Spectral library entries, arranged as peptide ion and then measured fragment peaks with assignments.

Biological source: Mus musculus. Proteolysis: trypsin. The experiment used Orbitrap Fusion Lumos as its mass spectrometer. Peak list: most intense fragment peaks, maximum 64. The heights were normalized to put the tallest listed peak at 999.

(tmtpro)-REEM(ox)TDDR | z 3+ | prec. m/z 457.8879
112.087 49 imm. R-NH3
115.086 36
116.070 35
158.056 38
158.092 88 y1-NH3
159.100 34
175.119 531 y1
231.161 40 b1++
252.682 30
273.119 90 y2-NH3
290.145 999 y2
309.703 38
317.203 89
322.240 27
345.714 77
360.203 65 b3++
397.839 29
405.172 206 y3
421.878 35
425.240 31
439.795 40
439.843 61
444.288 76
466.740 38
473.767 50
489.193 41 y4-NH3
506.219 98 y4
514.188 31
536.284 31
541.758 34 b6++
545.335 29
562.273 29
562.362 104 a2
564.281 32
567.272 91
573.330 95 b2-NH3
589.257 146 y5-CH4SO
688.352 32
691.404 266 a3
702.373 57 b3-NH3
718.298 60 y6-CH4SO
817.398 54
829.330 27
837.581 30
847.341 88 y7-CH4SO
859.374 34
860.382 38
861.384 68
862.388 92
863.389 201
888.376 28
890.381 51
977.416 41
978.415 73
995.426 44
1018.510 347 b6-CH4SO
1063.485 59
1130.490 39
1135.504 94
1151.527 798
1179.522 84 b7-H2O
1215.529 32
1221.611 98
1307.648 437
Confidence: 0.99

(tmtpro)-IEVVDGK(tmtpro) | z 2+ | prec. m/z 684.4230
110.071 77
120.080 61
143.118 56
158.092 47
173.149 49
175.119 120
230.170 491
232.176 121
248.193 46
305.214 451 whole tag
322.241 34
323.225 50
333.188 68
359.027 60
388.287 84
390.303 196 a1
404.282 37
405.277 91
418.298 288 b1
420.219 131
420.241 115
433.272 348
451.319 280 y1
477.262 159
508.341 421 y2
518.361 41
519.345 43 a2
531.251 72
546.356 121
547.340 445 b2
548.277 79
562.350 34
580.362 108
596.336 79
599.344 95
618.413 66 a3
623.367 197 y3
624.331 106
627.339 99
646.407 333 b3
649.325 150
675.399 296
681.352 158
693.445 98
720.363 236
722.436 148 y4
745.477 121 b4
752.389 38
760.488 37
788.482 141
789.381 49
821.503 72 y5
822.488 62
823.371 90
855.343 114
860.503 229 b5
917.525 142 b6
935.571 45
950.546 88 y6
1063.628 72
1138.673 97
1193.696 163
1207.699 213
1211.713 999
Confidence: 0.99